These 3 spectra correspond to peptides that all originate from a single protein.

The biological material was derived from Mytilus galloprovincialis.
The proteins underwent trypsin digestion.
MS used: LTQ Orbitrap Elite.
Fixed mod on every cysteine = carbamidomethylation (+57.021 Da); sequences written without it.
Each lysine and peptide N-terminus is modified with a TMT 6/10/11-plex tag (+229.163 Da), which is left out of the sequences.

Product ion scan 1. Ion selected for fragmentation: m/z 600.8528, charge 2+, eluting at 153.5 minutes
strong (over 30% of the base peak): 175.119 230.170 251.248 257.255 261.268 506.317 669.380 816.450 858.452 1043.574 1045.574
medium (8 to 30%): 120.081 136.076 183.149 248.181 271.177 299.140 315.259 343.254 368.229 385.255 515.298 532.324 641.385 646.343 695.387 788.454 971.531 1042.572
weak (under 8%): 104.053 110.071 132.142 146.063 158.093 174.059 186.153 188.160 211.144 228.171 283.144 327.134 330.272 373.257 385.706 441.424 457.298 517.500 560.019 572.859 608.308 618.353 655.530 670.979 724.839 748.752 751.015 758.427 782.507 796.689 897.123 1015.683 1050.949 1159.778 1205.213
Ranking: {"LYYFPIR": "probable, 95%"}
Assignments: 175.119: y1, 385.255: y3, 532.324: y4, 695.387: y5, 858.452: y6, 343.254: b1, 506.317: b2, 669.380: b3, 816.450: b4, 158.093: y1-NH3, 271.177: y2-NH3, 368.229: y3-NH3, 515.298: y4-NH3, 315.259: a1, 641.385: a3, 788.454: a4, 120.081: imm. F, 136.076: imm. Y, 230.170: intact tag

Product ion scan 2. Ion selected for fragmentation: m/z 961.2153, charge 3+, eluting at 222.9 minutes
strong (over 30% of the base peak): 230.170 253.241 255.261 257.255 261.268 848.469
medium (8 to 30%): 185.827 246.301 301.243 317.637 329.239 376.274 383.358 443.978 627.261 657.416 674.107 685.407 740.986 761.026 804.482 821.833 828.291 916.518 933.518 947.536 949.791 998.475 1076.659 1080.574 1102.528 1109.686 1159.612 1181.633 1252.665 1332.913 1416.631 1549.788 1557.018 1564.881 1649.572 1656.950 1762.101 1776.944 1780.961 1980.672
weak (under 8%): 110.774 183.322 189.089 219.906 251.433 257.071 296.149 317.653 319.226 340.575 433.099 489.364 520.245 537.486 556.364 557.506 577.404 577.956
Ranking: {"VLNEYVPDKLATFEEWLK": "confident, 99%"}
Assignments: 376.274: y1, 489.364: y2, 804.482: y4, 933.518: y5, 1080.574: y6, 1181.633: y7, 1252.665: y8, 329.239: b1, 556.364: b3, 685.407: b4, 848.469: b5, 947.536: b6, 1159.612: b8, 301.243: a1, 230.170: intact tag

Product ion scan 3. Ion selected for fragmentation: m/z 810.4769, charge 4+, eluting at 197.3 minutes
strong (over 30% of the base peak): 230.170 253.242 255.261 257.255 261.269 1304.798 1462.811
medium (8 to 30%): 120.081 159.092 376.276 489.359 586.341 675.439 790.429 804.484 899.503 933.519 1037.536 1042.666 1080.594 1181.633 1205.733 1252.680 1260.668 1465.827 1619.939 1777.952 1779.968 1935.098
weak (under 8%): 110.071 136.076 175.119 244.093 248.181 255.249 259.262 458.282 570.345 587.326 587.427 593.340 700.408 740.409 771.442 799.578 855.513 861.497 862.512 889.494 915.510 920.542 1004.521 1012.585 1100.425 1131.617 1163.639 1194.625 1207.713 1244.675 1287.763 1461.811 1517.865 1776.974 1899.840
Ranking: {"KVLNEYVPDKLATFEEWLK": "confident, 99%"}
Assignments: 376.276: y1, 489.359: y2, 675.439: y3, 804.484: y4, 933.519: y5, 1080.594: y6, 1181.633: y7, 1252.680: y8, 1935.098: y12, 1163.639: y15(2+), 587.427: b1, 799.578: b3, 1042.666: b5, 1205.733: b6, 1304.798: b7, 915.510: y5-H2O, 1287.763: b7-NH3, 1619.939: precursor(2+), 570.345: int. PDK, 855.513: int. PDKLAT, 120.081: imm. F, 136.076: imm. Y, 159.092: imm. W, 230.170: intact tag

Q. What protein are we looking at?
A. Prostaglandin-H2 D-isomerase / glutathione transferase (MGAL_10B019345, A0A8B6GEG5).

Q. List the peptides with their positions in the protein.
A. LYYFPIR (6-12), KVLNEYVPDKLATFEEWLK (120-138), VLNEYVPDKLATFEEWLK (121-138).

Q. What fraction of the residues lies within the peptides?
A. 13% of the protein: 26 of 205 residues.